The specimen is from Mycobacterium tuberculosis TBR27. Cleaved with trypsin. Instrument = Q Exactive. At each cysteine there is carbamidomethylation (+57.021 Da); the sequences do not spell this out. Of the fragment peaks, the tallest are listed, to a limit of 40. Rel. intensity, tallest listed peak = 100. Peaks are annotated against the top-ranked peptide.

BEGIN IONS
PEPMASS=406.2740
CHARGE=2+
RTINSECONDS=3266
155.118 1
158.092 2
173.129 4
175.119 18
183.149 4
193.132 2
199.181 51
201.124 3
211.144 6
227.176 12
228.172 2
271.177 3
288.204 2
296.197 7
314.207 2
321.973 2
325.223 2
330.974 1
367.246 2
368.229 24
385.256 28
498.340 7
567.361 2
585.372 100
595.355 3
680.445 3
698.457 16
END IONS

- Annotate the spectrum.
  y1 +R (175.12) | y2 +L (288.20) | y3 +P (385.26) | y4 +I (498.34) | y5 +S (585.37) | y6 +L (698.46) | b2 +LL (227.18) | b3 +S (314.21) | y1-NH3 (158.09) | y2-NH3 (271.18) | y3-H2O (367.25) | y3-NH3 (368.23) | y5-H2O (567.36) | y6-H2O (680.45) | b3-H2O (296.20) | a2 (199.18) | internal LS-CO (173.13) | internal IP-CO (183.15) | internal LS (201.12) | internal IP (211.14)

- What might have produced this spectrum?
  LLSIPLR
How sure: 99%